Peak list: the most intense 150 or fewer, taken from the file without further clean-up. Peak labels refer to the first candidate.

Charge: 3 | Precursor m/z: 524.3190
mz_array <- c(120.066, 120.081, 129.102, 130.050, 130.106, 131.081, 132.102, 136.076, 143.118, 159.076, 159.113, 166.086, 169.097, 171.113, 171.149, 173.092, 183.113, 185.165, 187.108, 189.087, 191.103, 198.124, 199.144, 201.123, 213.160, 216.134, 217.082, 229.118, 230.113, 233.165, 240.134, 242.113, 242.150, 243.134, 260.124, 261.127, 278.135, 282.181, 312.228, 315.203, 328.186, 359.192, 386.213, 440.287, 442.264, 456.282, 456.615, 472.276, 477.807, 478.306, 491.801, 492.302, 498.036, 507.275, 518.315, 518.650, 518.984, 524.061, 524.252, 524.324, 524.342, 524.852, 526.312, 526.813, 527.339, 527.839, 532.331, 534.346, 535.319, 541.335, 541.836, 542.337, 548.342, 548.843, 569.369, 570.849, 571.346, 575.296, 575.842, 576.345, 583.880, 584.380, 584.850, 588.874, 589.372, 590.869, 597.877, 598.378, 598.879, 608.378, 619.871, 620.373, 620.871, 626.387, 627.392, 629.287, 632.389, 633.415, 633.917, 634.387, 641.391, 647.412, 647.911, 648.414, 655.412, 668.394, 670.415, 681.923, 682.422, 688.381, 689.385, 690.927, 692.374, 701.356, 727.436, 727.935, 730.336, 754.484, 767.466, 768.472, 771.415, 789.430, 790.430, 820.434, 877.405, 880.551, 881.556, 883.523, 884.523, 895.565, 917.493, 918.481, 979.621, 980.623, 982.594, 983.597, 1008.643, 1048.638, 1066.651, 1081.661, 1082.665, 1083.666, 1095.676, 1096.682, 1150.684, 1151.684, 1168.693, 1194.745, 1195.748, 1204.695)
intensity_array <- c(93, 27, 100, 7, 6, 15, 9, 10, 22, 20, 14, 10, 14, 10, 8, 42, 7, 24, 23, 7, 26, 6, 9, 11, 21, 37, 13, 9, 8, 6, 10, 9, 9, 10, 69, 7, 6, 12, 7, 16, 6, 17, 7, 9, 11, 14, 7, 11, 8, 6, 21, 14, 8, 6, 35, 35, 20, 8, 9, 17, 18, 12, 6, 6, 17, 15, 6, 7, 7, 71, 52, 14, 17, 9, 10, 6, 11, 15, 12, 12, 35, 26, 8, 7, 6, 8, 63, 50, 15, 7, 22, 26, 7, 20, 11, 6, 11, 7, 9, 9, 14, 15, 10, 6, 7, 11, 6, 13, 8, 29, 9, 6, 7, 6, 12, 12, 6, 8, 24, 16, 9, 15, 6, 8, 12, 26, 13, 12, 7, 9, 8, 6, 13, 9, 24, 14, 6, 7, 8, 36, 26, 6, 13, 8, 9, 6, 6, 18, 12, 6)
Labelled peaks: 120.066 = y1 +T, 191.103 = y2 +A, 278.135 = y3 +S, 187.108 = b2 +VS, 315.203 = b3 +K, 626.387 = b6 +PTL, 754.484 = b7 +K, 883.523 = b8 +E, 442.264 = b8++, 982.594 = b9 +V, 491.801 = b9++, 1081.661 = b10 +V, 541.335 = b10++, 1194.745 = b11 +I, 597.877 = b11++, 647.412 = b12++ +V, 690.927 = b13++ +S, 173.092 = y2-H2O, 260.124 = y3-H2O, 359.192 = y4-H2O, 472.276 = y5-H2O, 571.346 = y6-H2O, 670.415 = y7-H2O, 619.871 = y12-H2O++, 727.436 = y14-H2O++, 169.097 = b2-H2O, 608.378 = b6-H2O, 532.331 = b10-H2O++, 588.874 = b11-H2O++, 681.923 = b13-H2O++, 159.113 = a2, 518.315 = prec-H2O+++, 131.081 = int SA-CO, 159.076 = int SA, 171.149 = int VV-CO, 185.165 = int VI-CO, 198.124 = int SK-H2O, 199.144 = int VV, 201.123 = int EV-CO, 213.160 = int VI, 216.134 = int SK, 229.118 = int EV, 312.228 = int VVI, 328.186 = int EVV, 440.287 = int KPTL, 456.282 = int KEVV, 668.394 = int PTLKEV, 261.127 = y3-H2O isotope, 492.302 = b9++ isotope, 518.650 = prec-H2O+++ isotope, 518.984 = prec-H2O+++ 2nd isotope, 541.836 = b10++ isotope, 542.337 = b10++ 2nd isotope, 589.372 = b11-H2O++ isotope, 598.378 = b11++ isotope, 598.879 = b11++ 2nd isotope, 620.373 = y12-H2O++ isotope, 620.871 = y12-H2O++ 2nd isotope, 627.392 = b6 isotope, 647.911 = b12++ isotope, 648.414 = b12++ 2nd isotope, 682.422 = b13-H2O++ isotope, 727.935 = y14-H2O++ isotope, 884.523 = b8 isotope, 983.597 = b9 isotope, 1082.665 = b10 isotope, 1083.666 = b10 2nd isotope, 1195.748 = b11 isotope
Match: VSKPTLKEVVIVSAT
Confidence in the match: 0.99
Competing matches: none in contention
Monoisotopic mass: 1569.9342 Da
Error: +0.6 ppm
Intensity explained: 57%
Bond coverage: 11 of 14
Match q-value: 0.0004
Observed mass: 1569.935 Da
Residues the ladder does not order: V1-S2, P4-L6

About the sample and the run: In terms of species, the sample is from Homo sapiens. Recorded for this sample: extract: HLA-I bound peptides (immunoprecipitation). Peptides analyzed as is, no protease digest. Run on Orbitrap Fusion Lumos, fragmented with HCD.